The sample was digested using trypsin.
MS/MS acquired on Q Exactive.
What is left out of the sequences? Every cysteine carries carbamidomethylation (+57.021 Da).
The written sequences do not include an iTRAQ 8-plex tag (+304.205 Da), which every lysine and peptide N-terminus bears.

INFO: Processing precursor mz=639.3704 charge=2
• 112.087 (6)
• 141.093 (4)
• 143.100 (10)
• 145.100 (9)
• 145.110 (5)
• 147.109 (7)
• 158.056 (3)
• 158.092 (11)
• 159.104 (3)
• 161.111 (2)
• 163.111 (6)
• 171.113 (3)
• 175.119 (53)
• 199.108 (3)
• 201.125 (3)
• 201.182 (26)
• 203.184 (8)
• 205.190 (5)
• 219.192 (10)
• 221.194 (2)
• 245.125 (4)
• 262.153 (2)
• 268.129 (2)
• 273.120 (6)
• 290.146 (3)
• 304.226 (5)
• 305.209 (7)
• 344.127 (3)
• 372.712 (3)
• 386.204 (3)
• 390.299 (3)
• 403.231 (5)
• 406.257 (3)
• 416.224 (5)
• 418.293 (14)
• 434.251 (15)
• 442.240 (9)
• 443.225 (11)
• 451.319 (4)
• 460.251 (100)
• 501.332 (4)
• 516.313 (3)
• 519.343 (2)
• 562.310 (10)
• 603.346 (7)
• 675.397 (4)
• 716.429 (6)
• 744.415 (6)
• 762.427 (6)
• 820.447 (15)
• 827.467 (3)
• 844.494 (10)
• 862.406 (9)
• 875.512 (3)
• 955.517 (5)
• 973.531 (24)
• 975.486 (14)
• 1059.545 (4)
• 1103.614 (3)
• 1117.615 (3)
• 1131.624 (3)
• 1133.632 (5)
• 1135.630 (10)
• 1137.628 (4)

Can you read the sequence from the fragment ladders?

With a charge of 2+, the precursor at m/z 639.3704 amounts to 1276.726 Da as a neutral molecule.

Stepping through the y ions from the C-terminus, beginning from water plus a proton (19.018):
y1 175.119: +156.101 = R
y2 290.146: +115.027 = D
y3 403.231: +113.085 = L/I
y4 516.313: +113.082 = L/I
y5 603.346: +87.033 = S
y6 716.429: +113.083 = L/I
y7 844.494: +128.065 = Q
From the last y ion to the whole peptide (MH+): 433.24 = E with the terminal +304.21

b ladder from the N-terminus, baseline proton = 1.007:
b1 434.251: +433.244 = E with the terminal +304.21
b2 562.310: +128.059 = Q
b3 675.397: +113.087 = L/I
b4 762.427: +87.030 = S
b5 875.512: +113.085 = L/I
b7 1103.614: +228.102 = tentatively D + L/I, or E + V, or M + P, or N + N, order unknown
Gap from the last b ion to MH+ - H2O: 156.11 = R

Peptide matched to the spectrum: EQLSLLDR, computed mass 1276.729 Da. These steps cannot tell L from I.

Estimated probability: 99%
Peak labels: 175.119 is y_1, 290.146 is y_2, 403.231 is y_3, 516.313 is y_4, 603.346 is y_5, 716.429 is y_6, 844.494 is y_7, 434.251 is b_1, 562.310 is b_2, 675.397 is b_3, 762.427 is b_4, 875.512 is b_5, 1103.614 is b_7, 158.092 is y_1-NH3, 273.120 is y_2-NH3, 386.204 is y_3-NH3, 827.467 is y_7-NH3, 744.415 is b_4-H2O, 406.257 is a_1, 112.087 is R-NH3 immonium